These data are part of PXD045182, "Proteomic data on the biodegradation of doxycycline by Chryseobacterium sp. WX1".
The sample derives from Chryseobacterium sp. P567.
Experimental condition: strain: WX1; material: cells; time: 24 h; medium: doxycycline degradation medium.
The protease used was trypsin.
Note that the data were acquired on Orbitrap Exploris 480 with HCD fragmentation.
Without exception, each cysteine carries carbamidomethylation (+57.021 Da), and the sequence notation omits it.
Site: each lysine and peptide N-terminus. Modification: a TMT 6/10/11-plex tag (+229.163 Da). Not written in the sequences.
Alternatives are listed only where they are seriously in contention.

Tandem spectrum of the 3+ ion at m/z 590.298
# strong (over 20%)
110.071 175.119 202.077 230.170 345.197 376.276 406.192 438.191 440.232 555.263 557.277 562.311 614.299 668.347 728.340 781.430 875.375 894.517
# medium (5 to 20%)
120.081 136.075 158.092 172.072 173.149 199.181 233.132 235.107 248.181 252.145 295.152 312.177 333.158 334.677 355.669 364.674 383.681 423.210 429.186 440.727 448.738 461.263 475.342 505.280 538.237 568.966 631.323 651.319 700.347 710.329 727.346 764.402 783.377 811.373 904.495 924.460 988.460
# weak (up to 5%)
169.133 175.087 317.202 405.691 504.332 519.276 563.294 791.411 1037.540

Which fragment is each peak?
110.071 -> imm H | 158.092 -> y1-NH3 | 172.072 -> int(GN) | 175.119 -> y1 | 230.170 -> whole tag | 295.152 -> y2-NH3 | 312.177 -> y2 | 317.202 -> a1 | 334.677 -> y5++ | 345.197 -> b1 | 423.210 -> y3-NH3 | 440.232 -> y3 | 538.237 -> y4-NH3 | 555.263 -> y4 | 557.277 -> b3 | 568.966 -> precursor-CH4SO+++ | 614.299 -> b4 | 651.319 -> y5-NH3 | 668.347 -> y5 | 700.347 -> a5 | 710.329 -> b5-H2O | 728.340 -> b5 | 764.402 -> y6-NH3 | 781.430 -> y6 | 811.373 -> b6-CH4SO | 875.375 -> b6 | 894.517 -> y7 | 924.460 -> b7-CH4SO | 988.460 -> b7 | 1037.540 -> b8-CH4SO

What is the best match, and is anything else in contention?
DPDGNM[Oxidation]ILIDQHR
Confidence: 99%